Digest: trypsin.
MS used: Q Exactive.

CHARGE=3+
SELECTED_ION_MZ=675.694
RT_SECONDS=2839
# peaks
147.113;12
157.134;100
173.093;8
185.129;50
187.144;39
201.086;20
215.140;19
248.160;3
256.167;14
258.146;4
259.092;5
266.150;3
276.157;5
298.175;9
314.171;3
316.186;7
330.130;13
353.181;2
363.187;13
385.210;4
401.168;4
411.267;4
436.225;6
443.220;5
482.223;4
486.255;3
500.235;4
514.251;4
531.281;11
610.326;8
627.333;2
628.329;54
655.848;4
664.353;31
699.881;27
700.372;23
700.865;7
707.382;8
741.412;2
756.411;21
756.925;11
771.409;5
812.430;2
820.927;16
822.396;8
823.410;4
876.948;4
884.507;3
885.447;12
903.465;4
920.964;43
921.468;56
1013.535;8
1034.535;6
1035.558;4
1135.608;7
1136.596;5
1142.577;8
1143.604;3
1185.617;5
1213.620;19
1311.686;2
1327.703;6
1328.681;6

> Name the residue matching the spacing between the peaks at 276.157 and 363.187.
The match is serine (S): gap 87.030, residue mass 87.032.

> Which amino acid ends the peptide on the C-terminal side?
The residue is lysine (K).

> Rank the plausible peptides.
AIAEELAPERGFLPPASEK (0.99)

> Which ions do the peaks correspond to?
* 147.113 = y1
* 157.134 = a2
* 173.093 = y3-18^2+
* 185.129 = b2
* 201.086 = internal-AE
* 256.167 = b3
* 258.146 = y2-18
* 259.092 = internal-EE
* 266.150 = internal-PPA
* 276.157 = y2
* 314.171 = internal-IAE
* 330.130 = internal-AEE
* 353.181 = internal-PPAS
* 363.187 = y3
* 385.210 = b4
* 436.225 = y8-17^2+
* 482.223 = internal-PPASE
* 486.255 = a5
* 514.251 = b5
* 531.281 = y5
* 610.326 = y6-18
* 627.333 = b6
* 628.329 = y6
* 655.848 = y12-17^2+
* 664.353 = y12^2+
* 699.881 = y13^2+
* 741.412 = y7
* 756.411 = y14^2+
* 812.430 = y15-17^2+
* 820.927 = y15^2+
* 876.948 = y16-17^2+
* 885.447 = y16^2+
* 920.964 = y17^2+
* 921.468 = y17^2+ iso1
* 1213.620 = y11-17
* 1327.703 = y12